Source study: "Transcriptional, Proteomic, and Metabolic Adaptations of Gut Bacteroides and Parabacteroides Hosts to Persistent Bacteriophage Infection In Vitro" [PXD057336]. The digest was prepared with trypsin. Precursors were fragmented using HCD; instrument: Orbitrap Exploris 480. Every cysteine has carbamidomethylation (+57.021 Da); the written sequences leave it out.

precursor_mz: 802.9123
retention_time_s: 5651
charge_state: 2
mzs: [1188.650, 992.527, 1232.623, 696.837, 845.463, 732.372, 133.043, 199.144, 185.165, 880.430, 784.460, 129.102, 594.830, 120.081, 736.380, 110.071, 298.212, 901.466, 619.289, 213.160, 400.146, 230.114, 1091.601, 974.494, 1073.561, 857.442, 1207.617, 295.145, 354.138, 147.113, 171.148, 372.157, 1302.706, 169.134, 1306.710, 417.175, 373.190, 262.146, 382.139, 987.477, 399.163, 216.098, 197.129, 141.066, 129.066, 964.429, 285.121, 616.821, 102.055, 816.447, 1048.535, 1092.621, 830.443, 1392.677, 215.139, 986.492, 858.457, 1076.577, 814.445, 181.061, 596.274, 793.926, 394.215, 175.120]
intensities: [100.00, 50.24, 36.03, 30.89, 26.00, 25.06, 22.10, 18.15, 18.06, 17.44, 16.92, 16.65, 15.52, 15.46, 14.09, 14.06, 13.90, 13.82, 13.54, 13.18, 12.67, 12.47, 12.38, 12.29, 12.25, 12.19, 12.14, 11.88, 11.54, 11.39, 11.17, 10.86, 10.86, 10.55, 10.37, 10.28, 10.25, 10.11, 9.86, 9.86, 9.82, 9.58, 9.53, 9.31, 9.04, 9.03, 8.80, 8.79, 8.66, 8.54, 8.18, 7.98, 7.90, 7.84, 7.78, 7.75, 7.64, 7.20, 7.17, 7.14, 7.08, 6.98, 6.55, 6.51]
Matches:
  AGSSNPVFILDEIDK: very strong, 99%
PTMs: none | Calculated monoisotopic mass: 1603.8094 Da | Mass error: +0.4 ppm | Share of listed intensity explained: 41% | Bonds covered: 10 of 14 | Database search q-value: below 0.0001 | Residues the ladder does not order: A1-G2, D11-D14
Assignments:
102.055,E immonium
120.081,F immonium
129.066,b2
129.102,y1-H2O
147.113,y1
216.098,b3
285.121,b4-H2O
399.163,b5-H2O
400.146,b5-NH3
417.175,b5
594.830,y10++
596.274,b7-NH3
619.289,y5
732.372,y6
845.463,y7
992.527,y8
1091.601,y9
1188.650,y10
1302.706,y11